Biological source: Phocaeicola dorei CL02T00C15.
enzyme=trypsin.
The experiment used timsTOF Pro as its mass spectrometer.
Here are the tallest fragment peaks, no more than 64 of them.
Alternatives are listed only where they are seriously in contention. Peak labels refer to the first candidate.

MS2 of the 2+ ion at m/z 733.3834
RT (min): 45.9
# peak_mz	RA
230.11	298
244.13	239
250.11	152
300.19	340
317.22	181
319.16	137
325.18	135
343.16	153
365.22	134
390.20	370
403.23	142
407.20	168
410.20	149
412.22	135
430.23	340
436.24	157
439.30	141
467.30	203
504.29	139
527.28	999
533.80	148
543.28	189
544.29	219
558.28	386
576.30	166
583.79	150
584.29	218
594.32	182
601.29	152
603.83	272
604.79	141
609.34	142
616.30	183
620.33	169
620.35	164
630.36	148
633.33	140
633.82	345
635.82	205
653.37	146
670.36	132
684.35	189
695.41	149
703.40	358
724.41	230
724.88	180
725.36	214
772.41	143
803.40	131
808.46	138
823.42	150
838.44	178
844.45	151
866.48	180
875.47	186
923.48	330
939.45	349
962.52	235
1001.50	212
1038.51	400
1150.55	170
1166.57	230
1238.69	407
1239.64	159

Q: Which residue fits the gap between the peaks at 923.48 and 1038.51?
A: With a residue mass of 115.03, aspartate (D) matches the gap of 115.03.

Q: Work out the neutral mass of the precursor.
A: The m/z less the proton mass (1.00728), all multiplied by 2, is 1464.752 Da.

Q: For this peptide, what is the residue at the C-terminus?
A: Lysine, K.

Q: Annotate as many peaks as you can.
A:
* 319.16 = y3 +GDK
* 390.20 = y4 +A
* 703.40 = y7 +SII
* 866.48 = y8 +Y
* 923.48 = y9 +G
* 1038.51 = y10 +D
* 1166.57 = y11 +Q
* 583.79 = y11^2
* 633.33 = y12^2 +V
* 300.19 = b3 +SLV
* 543.28 = b5 +QD
* 244.13 = y2-H2O
* 724.88 = parent-NH3^2
* 343.16 = int VQD

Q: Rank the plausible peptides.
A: SLVQDGYSIIAGDK
Reliability: 99%

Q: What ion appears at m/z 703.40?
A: m/z 703.40 is y7: the last 7 residues (SIIAGDK), charge 1+.